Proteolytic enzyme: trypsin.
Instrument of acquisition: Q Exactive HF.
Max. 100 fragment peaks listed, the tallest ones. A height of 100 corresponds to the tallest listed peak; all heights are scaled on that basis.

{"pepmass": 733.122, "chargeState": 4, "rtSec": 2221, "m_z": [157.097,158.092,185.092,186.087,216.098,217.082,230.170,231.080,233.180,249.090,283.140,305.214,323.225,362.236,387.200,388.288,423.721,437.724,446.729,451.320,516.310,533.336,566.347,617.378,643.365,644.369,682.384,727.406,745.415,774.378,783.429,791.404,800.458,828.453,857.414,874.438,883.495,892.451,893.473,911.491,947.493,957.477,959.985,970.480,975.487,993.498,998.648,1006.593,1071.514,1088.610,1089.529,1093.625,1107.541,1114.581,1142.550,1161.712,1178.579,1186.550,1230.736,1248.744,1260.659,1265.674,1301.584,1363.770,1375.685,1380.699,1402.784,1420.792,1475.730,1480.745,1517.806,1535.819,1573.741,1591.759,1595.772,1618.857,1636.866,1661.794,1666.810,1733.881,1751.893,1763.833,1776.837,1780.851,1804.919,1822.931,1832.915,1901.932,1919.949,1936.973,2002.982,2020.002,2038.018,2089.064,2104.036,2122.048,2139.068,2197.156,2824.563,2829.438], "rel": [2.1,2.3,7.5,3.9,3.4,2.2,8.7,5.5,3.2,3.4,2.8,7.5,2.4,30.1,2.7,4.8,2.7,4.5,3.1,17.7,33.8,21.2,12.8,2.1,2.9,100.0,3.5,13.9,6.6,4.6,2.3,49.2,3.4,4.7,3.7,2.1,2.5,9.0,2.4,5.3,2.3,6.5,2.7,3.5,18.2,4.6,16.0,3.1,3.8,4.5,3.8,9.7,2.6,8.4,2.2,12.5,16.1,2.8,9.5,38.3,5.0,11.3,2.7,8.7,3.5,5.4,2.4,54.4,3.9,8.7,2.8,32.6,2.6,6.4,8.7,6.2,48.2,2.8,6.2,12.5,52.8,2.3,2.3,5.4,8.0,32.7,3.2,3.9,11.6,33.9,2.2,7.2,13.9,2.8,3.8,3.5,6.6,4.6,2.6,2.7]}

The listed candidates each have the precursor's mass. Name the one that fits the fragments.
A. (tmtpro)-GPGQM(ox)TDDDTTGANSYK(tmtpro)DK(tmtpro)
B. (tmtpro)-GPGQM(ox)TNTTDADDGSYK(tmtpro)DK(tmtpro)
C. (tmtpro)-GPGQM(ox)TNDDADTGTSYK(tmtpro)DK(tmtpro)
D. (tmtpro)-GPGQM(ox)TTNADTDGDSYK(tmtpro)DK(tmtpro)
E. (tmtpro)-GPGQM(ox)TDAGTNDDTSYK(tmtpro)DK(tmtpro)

(tmtpro)-GPGQM(ox)TTNADTDGDSYK(tmtpro)DK(tmtpro), choice D. For the b and y ions, the match counts are 12 for A, 16 for B, 12 for C, 23 for D and 12 for E.

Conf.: 0.99
What each peak is:
158.092,internal-GQ-CO
186.087,internal-GQ
216.098,internal-TN
217.082,internal-DT
231.080,internal-M(ox)T-H2O
249.090,internal-M(ox)T
283.140,internal-PGQ
305.214,whole tag
362.236,b1
451.320,y1
516.310,b3
566.347,y2
644.369,b4
682.384,y6++
727.406,b5-CH4SO
774.378,b5-NH3
791.404,b5
828.453,b6-CH4SO
874.438,b6-H2O
892.451,b6
959.985,y12-H2O++
975.487,b7-H2O
993.498,b7
998.648,y3
1089.529,b8-H2O
1107.541,b8
1114.581,b9-CH4SO
1161.712,y4
1178.579,b9
1230.736,y5-H2O
1248.744,y5
1363.770,y6
1402.784,y7-H2O
1420.792,y7
1517.806,y8-H2O
1535.819,y8
1618.857,y9-H2O
1636.866,y9
1733.881,y10-H2O
1751.893,y10
1804.919,y11-H2O
1822.931,y11
1919.949,y12-NH3
1936.973,y12
2020.002,y13-H2O
2038.018,y13
2122.048,y14-NH3
2139.068,y14